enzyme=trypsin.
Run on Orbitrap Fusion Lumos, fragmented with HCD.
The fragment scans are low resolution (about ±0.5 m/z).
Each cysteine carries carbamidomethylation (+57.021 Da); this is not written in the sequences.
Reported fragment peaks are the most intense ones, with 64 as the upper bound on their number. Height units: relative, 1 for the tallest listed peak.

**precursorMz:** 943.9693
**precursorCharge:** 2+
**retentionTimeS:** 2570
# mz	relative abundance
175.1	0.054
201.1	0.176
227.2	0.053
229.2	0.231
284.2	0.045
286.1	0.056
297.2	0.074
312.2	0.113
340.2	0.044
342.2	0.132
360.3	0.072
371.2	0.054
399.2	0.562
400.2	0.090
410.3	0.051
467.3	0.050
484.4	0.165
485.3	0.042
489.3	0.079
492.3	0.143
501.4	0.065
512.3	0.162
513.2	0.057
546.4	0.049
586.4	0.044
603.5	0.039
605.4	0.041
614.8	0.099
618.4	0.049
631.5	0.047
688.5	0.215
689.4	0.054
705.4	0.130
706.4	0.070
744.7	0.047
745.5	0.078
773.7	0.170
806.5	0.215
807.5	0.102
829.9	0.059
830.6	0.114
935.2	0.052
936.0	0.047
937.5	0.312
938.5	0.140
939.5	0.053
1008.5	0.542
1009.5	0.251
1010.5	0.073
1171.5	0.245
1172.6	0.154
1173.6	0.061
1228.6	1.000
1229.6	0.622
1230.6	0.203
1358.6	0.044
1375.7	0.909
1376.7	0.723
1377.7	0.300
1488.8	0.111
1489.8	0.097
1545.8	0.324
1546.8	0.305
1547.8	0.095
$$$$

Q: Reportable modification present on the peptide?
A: No, there is none to report.

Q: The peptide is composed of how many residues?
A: The peptide has 17 residues.

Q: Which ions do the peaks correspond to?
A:
175.1,y1
360.3,y3
489.3,y4
618.4,y5
705.4,y6
806.5,y7
937.5,y8
1008.5,y9
1171.5,y10
586.4,y10++
1228.6,y11
614.8,y11++
1375.7,y12
1488.8,y13
1545.8,y14
773.7,y14++
829.9,y15++
229.2,b2
342.2,b3
399.2,b4
512.3,b5
1358.6,y12-NH3
201.1,a2
371.2,a4
484.4,a5
631.5,a6
688.5,y12++ or a7
935.2,precursor-H2O++
400.2,b4 isotope
513.2,b5 isotope
706.4,y6 isotope
807.5,y7 isotope
938.5,y8 isotope
1009.5,y9 isotope
1172.6,y10 isotope
1229.6,y11 isotope
1376.7,y12 isotope
1489.8,y13 isotope
1546.8,y14 isotope

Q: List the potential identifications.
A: DLLGLFGYAMTSEEGKR, 0.99

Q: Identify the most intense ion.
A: The peak at m/z 1228.6 comes from y11, that is, the last 11 residues (GYAMTSEEGKR), charge 1+.

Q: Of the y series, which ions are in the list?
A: y1, y3, y4, y5, y6, y7, y8, y9, y10, y11, y12, y13, y14 and y15.

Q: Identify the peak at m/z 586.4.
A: m/z 586.4: y10++, the last 10 residues (YAMTSEEGKR), charge 2+.